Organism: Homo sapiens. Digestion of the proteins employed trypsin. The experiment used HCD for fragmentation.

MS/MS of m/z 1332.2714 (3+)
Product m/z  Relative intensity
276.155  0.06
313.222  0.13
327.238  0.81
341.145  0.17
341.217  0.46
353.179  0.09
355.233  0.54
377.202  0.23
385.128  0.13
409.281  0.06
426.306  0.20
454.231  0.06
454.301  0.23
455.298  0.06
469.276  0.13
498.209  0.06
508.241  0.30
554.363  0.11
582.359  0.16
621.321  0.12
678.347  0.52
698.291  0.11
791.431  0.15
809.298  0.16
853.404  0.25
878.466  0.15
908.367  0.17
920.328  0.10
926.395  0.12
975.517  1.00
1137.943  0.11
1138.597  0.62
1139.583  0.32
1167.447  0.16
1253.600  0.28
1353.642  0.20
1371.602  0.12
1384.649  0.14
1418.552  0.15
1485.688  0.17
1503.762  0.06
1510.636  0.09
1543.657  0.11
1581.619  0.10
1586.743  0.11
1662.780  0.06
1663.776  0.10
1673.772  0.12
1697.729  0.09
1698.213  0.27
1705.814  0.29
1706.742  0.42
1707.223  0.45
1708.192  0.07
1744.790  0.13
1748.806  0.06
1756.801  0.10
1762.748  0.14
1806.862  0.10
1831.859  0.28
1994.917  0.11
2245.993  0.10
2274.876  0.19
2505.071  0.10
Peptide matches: {"LAGIVQPNDGQC(+57.02)HVGSDNHYSASTTMDYPSLGLMTEK selected as M+1": "45%", "LAGIVQPN(+0.98)DGQC(+57.02)HVGSDNHYSASTTMDYPSLGLMTEK": "30%", "LAGIVQPNDGQC(+57.02)HVGSDN(+0.98)HYSASTTMDYPSLGLMTEK": "5%"}
From protein: Integrin beta-3 (ITGB3, P05106)
Protein positions: 288-324
Species: Homo sapiens
Fragment matches for the leading candidate: 276.155: y2 | 377.202: y3 | 508.241: y4 | 621.321: y5 | 678.347: y6 | 791.431: y7 | 878.466: y8 | 975.517: y9 | 1138.597: y10 | 1384.649: y12 | 1485.688: y13 | 1586.743: y14 | 1673.772: y15 | 1744.790: y16 | 1831.859: y17 | 1994.917: y18 | 2245.993: y20 | 2505.071: y23 | 1543.657: y28^2 | 1706.742: y31^2 | 355.233: b4 | 454.301: b5 | 582.359: b6 | 1253.600: b12 | 1748.806: b17 | 1697.729: y31-18^2 | 1698.213: y31-17^2 | 327.238: a4 | 426.306: a5 | 554.363: a6 | 341.217: IVQ internal